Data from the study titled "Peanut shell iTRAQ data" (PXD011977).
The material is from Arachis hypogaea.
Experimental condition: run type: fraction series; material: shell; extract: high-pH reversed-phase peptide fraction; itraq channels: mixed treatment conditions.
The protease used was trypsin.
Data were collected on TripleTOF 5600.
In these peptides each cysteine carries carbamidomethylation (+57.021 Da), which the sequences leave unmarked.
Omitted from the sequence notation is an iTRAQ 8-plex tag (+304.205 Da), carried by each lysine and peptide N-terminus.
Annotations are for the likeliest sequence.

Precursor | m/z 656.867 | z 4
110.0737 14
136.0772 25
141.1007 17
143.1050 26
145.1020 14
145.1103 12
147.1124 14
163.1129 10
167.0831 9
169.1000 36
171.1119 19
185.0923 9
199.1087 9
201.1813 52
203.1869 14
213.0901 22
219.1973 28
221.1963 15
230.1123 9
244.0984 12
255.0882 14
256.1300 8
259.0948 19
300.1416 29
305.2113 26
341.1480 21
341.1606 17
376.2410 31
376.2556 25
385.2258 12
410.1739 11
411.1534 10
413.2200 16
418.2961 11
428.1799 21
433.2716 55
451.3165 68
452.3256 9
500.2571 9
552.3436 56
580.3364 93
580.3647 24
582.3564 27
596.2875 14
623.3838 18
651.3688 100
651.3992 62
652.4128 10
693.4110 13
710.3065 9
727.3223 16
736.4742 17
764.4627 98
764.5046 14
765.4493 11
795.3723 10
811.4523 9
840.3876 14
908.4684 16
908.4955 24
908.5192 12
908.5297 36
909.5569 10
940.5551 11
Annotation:
- SPA internal, 256.1300
- cleaved tag, 305.2113
- b(1), 376.2556
- PAMI internal, 413.2200
- b(2), 433.2716
- y(1), 451.3165
- a(3), 552.3436
- b(3), 580.3364
- y(2), 582.3564
- a(4), 623.3838
- b(4), 651.3688
- b(5), 764.4627
- y(4), 811.4523
- y(5), 908.5192
Top candidate: AGFAIPDQSPAMIIPTQMK (confidence 99%)
Calculated mass: 2623.4327 Da
Explained intensity: 41%
Backbone bonds with an ion: 9 of 18
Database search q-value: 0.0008
Measured neutral mass: 2623.439 Da
Residues whose order the peaks leave open: P6-I14, T16-Q17